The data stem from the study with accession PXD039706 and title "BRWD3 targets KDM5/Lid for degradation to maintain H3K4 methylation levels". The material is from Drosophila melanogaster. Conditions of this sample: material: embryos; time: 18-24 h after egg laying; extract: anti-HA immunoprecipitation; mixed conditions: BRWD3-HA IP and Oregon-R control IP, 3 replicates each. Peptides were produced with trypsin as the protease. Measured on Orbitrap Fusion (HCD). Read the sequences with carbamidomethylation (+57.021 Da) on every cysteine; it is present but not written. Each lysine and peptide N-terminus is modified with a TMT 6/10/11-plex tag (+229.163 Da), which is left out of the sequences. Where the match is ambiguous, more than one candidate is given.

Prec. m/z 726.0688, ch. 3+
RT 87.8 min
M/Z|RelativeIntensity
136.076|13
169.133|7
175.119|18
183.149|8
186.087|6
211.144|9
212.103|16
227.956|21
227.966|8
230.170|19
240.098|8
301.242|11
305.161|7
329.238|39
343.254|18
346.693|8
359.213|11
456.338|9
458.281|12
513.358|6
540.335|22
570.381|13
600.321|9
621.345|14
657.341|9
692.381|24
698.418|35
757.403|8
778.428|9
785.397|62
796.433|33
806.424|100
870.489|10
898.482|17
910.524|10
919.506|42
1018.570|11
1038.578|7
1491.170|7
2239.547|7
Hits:
#1 EPSGGQILQQIPLTYFR	probable
PTMs: only the fixed ones; Elemental formula: C97[13C]4H159N24[15N]O28; Calculated mass: 2175.1891 Da; Mass error: -2.1 ppm; Explained intensity: 32%; Backbone bonds with an ion: 7 of 16; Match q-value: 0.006; Order not fixed by the main ion series: P2-G4, L8-I11, P12-F16
Labelled peaks: Imm-Y = 136.076 | y1 = 175.119 | whole tag = 230.170 | y2-NH3 = 305.161 | b1 = 359.213 | b4 = 600.321 | b5 = 657.341 | a6 = 757.403 | y6-H2O = 778.428 | b6 = 785.397 | y6 = 796.433 | a7 = 870.489 | b7 = 898.482